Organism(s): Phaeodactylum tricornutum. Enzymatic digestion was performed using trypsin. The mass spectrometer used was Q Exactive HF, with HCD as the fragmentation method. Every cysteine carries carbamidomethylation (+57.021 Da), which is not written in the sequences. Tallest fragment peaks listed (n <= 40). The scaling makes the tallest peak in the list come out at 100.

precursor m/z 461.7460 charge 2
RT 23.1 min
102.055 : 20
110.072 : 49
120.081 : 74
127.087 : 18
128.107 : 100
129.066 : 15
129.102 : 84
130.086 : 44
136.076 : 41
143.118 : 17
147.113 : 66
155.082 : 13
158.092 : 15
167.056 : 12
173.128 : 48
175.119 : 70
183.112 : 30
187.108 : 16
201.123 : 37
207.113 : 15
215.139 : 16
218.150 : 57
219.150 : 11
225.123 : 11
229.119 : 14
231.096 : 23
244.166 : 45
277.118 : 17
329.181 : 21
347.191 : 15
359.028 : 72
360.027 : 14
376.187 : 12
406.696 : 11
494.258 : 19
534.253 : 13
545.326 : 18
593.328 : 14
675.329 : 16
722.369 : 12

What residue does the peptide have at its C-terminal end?
Lysine [K].

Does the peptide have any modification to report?
Nope.

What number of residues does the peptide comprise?
Length: 8 residues.

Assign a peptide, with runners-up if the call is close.
VTEVFEAK [very high, 99%]

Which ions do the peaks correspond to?
ion	m/z
y1	147.113
y2	218.150
y3	347.191
y4	494.258
y5	593.328
y6	722.369
b2	201.123
y1-H2O	129.102
y1-NH3	130.086
y3-H2O	329.181
b2-H2O	183.112
a2	173.128
int. EVF	376.187
imm E	102.055
imm F	120.081

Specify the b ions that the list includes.
b2.

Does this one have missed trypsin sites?
There are none.

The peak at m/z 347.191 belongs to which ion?
Peak at m/z 347.191, assigned y3: the last 3 residues (EAK), charge 1+.

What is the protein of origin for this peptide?
Uncharacterized protein (PHATRDRAFT_49618, B7GB85), residues 386 to 393.